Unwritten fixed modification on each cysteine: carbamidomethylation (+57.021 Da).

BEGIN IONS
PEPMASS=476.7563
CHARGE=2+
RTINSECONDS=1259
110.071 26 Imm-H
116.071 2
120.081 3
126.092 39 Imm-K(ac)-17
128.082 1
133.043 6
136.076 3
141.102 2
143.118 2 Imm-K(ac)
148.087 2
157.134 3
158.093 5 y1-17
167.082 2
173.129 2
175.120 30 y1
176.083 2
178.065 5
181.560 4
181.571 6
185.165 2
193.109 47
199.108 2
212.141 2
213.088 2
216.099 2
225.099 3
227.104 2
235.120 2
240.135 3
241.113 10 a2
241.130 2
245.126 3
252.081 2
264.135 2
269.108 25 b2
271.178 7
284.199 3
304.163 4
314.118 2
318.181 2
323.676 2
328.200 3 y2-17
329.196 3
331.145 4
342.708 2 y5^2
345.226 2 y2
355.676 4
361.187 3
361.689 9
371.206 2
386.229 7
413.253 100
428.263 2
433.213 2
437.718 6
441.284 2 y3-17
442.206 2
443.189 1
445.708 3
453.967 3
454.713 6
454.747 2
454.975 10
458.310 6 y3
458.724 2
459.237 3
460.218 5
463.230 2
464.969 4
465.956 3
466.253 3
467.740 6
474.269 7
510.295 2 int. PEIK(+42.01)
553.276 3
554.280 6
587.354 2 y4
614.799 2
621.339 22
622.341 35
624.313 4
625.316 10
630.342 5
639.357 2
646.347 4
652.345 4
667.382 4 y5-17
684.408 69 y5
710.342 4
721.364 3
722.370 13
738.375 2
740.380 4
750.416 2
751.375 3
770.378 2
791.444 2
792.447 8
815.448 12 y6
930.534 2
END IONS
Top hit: HMPEIK(+42.01)R (99%)
Modifications: acetylation on K6
Monoisotopic mass: 951.4960 Da
Mass error: +2.1 ppm
Cleavages seen: 6 of 6
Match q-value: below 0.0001
Observed mass: 951.498 Da

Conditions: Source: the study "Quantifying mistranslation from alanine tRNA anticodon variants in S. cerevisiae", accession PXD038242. This sample is of Saccharomyces cerevisiae origin. Recorded for this sample: material: cells; medium: medium lacking leucine and uracil. Cleaved with trypsin. MS instrument: Orbitrap Eclipse | fragmentation: HCD.